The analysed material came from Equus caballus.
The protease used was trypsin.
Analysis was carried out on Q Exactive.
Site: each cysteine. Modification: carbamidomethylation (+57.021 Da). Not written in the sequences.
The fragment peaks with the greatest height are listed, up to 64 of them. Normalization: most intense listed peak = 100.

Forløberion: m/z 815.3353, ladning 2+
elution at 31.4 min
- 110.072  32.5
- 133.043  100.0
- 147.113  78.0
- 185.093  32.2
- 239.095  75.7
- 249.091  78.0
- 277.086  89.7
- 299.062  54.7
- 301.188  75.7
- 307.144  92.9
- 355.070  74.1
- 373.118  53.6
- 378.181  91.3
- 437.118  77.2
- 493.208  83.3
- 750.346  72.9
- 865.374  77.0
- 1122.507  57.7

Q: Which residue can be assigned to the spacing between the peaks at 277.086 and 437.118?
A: Gap: 160.032 | Match: cysteine (C) with carbamidomethylation | Residue mass: 160.031

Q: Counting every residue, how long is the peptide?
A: Length: 15 residues.

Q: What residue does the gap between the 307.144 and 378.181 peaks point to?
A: Gap: 71.037 | Match: alanine (A) | Residue mass: 71.037

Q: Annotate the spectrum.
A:
y1 +K: 147.113
y2 +C: 307.144
y3 +A: 378.181
y4 +D: 493.208
y7 +GSI: 750.346
y8 +D: 865.374
y11 +GTV: 1122.507
b2 +M(+15.99)E: 277.086
b3 +C: 437.118
b3-64: 373.118
a2: 249.091
imm C(cam): 133.043

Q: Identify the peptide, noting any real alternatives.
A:
1) M(+15.99)ECAGTVDGSIDACK - 99%

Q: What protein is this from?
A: Complement factor I (CFI, A0A9L0RE17), residues 596 to 610.

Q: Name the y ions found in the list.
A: y1, y2, y3, y4, y7, y8 and y11.

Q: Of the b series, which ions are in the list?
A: b2 and b3.

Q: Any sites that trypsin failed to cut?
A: Missed cleavages: none.